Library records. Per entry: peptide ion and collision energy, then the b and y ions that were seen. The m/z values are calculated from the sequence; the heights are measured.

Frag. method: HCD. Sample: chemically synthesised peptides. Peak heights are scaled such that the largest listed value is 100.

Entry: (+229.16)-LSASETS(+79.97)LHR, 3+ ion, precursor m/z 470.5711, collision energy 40
<peaks>
{156.59, 6%} (y2 2+)
{175.12, 100%} (y1)
{312.18, 40%} (y2)
{343.25, 40%} (b1)
{425.26, 14%} (y3)
{430.29, 94%} (b2)
{501.32, 79%} (b3)
{588.36, 55%} (b4)
{717.40, 22%} (b5)
</peaks>

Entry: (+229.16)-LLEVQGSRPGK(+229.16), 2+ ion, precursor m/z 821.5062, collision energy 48
<peaks>
{343.25, 100%} (b1)
{376.28, 26%} (y1)
{433.30, 8%} (y2)
{456.34, 51%} (b2)
{530.35, 73%} (y3)
{585.38, 82%} (b3)
{684.45, 18%} (b4)
{686.45, 5%} (y4)
{830.50, 4%} (y6)
{869.53, 5%} (b6)
{1057.63, 7%} (y8)
</peaks>

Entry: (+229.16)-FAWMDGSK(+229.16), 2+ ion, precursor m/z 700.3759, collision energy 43
<peaks>
{376.28, 31%} (y1)
{377.24, 100%} (b1)
{448.28, 83%} (b2)
{463.31, 12%} (y2)
{520.33, 77%} (y3)
{634.36, 25%} (b3)
{635.36, 28%} (y4)
{765.40, 7%} (b4)
{766.40, 19%} (y5)
{880.42, 17%} (b5)
{937.44, 2%} (b6)
{952.48, 7%} (y6)
{1023.51, 6%} (y7)
</peaks>

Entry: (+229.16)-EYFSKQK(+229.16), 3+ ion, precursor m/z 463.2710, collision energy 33
<peaks>
{252.67, 3%} (y2 2+)
{316.72, 10%} (y3 2+)
{359.21, 11%} (b1)
{360.23, 3%} (y4 2+)
{376.28, 100%} (y1)
{442.74, 3%} (b5 2+)
{504.33, 70%} (y2)
{506.77, 9%} (b6 2+)
{515.30, 3%} (y6 2+)
{522.28, 30%} (b2)
{632.43, 6%} (y3)
{669.34, 32%} (b3)
{719.46, 3%} (y4)
{756.38, 33%} (b4)
{884.47, 8%} (b5)
</peaks>

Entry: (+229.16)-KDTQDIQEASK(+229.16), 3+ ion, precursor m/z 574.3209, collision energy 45
<peaks>
{287.67, 4%} (b3 2+)
{358.27, 2%} (b1)
{376.28, 50%} (y1)
{409.22, 5%} (b5 2+)
{463.31, 69%} (y2)
{473.29, 100%} (b2)
{534.34, 62%} (y3)
{574.34, 30%} (b3)
{663.39, 36%} (y4)
{702.40, 15%} (b4)
{791.45, 15%} (y5)
{817.43, 95%} (b5)
{930.51, 5%} (b6)
</peaks>

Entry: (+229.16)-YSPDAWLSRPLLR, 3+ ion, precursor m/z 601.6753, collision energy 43
<peaks>
{175.12, 86%} (y1)
{249.67, 3%} (y4 2+)
{288.20, 7%} (y2)
{327.72, 2%} (y5 2+)
{371.24, 2%} (y6 2+)
{393.23, 30%} (b1)
{401.29, 3%} (y3)
{427.78, 4%} (y7 2+)
{480.27, 49%} (b2)
{498.34, 51%} (y4)
{520.82, 4%} (y8 2+)
{556.34, 65%} (y9 2+)
{613.85, 2%} (y10 2+)
{653.34, 5%} (b9 2+)
{662.38, 11%} (y11 2+)
{692.35, 100%} (b4)
{701.87, 2%} (b10 2+)
{705.90, 12%} (y12 2+)
{741.47, 3%} (y6)
{758.41, 5%} (b11 2+)
{763.38, 48%} (b5)
{814.95, 3%} (b12 2+)
{854.56, 3%} (y7)
{949.46, 10%} (b6)
{1040.64, 1%} (y8)
{1062.55, 1%} (b7)
{1111.67, 2%} (y9)
{1149.58, 2%} (b8)
{1323.75, 1%} (y11)
</peaks>

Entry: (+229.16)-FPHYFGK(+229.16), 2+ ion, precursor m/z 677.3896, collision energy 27
<peaks>
{376.28, 14%} (y1)
{377.24, 77%} (b1)
{433.30, 32%} (y2)
{440.75, 16%} (y5 2+)
{474.29, 4%} (b2)
{489.27, 17%} (y6 2+)
{580.37, 53%} (y3)
{611.35, 17%} (b3)
{743.43, 65%} (y4)
{774.41, 10%} (b4)
{880.49, 17%} (y5)
{921.48, 5%} (b5)
{977.54, 100%} (y6)
</peaks>

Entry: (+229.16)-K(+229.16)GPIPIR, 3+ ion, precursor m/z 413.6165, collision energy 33
<peaks>
{175.12, 47%} (y1)
{294.22, 9%} (b1 2+)
{322.73, 18%} (b2 2+)
{371.25, 5%} (b3 2+)
{385.26, 12%} (y3)
{427.80, 100%} (b4 2+)
{476.32, 9%} (b5 2+)
{532.87, 25%} (b6 2+)
{595.39, 4%} (y5)
{652.41, 10%} (y6)
{854.59, 1%} (b4)
</peaks>

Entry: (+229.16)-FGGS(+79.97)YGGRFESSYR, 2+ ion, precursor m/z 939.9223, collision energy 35
<peaks>
{175.12, 100%} (y1)
{338.18, 17%} (y2)
{377.24, 46%} (b1)
{425.21, 16%} (y3)
{434.26, 28%} (b2)
{491.28, 37%} (b3)
{512.25, 65%} (y4)
{611.29, 14%} (y10 2+)
{641.29, 15%} (y5)
{788.36, 19%} (y6)
{1058.50, 7%} (y9)
{1221.56, 9%} (y10)
</peaks>